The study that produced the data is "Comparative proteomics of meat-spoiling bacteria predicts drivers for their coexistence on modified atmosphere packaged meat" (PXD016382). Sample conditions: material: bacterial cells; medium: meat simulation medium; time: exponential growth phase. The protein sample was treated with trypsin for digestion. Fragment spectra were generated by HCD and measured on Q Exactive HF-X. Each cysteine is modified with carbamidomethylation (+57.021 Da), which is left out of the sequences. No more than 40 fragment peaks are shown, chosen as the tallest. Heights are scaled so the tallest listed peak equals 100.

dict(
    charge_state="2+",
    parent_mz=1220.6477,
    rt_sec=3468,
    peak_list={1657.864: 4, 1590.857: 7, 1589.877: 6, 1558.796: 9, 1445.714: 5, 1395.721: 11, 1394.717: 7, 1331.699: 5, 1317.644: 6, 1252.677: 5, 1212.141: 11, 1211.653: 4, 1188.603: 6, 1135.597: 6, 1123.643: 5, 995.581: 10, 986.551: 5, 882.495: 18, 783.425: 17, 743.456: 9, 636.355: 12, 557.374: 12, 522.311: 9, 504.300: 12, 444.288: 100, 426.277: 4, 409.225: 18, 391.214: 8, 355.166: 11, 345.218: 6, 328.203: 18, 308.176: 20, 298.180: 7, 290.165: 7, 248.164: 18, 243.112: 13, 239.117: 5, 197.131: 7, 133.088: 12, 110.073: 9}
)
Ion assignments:
ion	m/z
y2+	248.164
y4+	444.288
y5+	557.374
y6+	743.456
y8+	986.551
y10+	1188.603
y11+	1317.644
y12+	1445.714
y13+	1558.796
y14+	1657.864
y19++	1135.597
b3+	308.176
b4+	409.225
b5+	522.311
b6+	636.355
b7+	783.425
b8+	882.495
b9+	995.581
b10+	1123.643
b11+	1252.677
y4-H2O+	426.277
b3-H2O+	290.165
b4-H2O+	391.214
b5-H2O+	504.300
prec-NH3++	1212.141
internal PV	197.131
internal HT	239.117
internal PVT	298.180
immonium H	110.073
Matches:
#1 AVHTLNFVLQESDQDWLPVTK (99%)
Calculated monoisotopic mass: 2439.2434 Da | Intensity explained: 78% | Bonds covered: 15 of 20 | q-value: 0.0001 | Measured neutral mass: 2439.281 Da | Order not fixed by the main ion series: A1-V2, S12-D13, Q14-D15, P18-V19, T20-K21